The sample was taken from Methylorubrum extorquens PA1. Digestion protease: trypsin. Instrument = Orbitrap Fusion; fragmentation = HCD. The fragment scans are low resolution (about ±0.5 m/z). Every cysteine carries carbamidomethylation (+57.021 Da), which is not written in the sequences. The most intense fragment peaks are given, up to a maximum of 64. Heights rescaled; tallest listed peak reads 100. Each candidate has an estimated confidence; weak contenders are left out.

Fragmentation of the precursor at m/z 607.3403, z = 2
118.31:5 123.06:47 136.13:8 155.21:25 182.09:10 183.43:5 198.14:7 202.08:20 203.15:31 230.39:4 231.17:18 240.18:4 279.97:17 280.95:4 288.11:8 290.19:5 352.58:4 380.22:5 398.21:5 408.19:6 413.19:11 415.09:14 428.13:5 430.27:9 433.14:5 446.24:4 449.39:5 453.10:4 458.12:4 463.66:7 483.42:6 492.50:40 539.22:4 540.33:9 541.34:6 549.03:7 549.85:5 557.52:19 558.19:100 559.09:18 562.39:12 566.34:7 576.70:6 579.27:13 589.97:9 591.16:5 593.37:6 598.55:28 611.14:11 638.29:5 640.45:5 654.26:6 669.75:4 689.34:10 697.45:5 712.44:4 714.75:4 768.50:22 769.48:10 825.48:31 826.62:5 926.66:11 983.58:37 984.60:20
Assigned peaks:
y7: 768.50
y8 +G: 825.48
y8²⁺: 413.19
y9 +T: 926.66
y10 +G: 983.58
y10²⁺: 492.50
b2 +VM: 231.17
b3 +G: 288.11
b5 +TG: 446.24
y5-H2O: 540.33
b5-H2O: 428.13
b7-H2O: 638.29
a2: 203.15
y5 or y11²⁺: 558.19
precursor-H2O²⁺: 598.55
y7 isotope: 769.48
y8 isotope: 826.62
y10 isotope: 984.60
What it could be:
1) VMGTGPIPASRK (99%)
Modifications: none
Chemical formula: C52H92N16O15S
Calculated mass: 1212.6649 Da
Observed mass: 1212.666 Da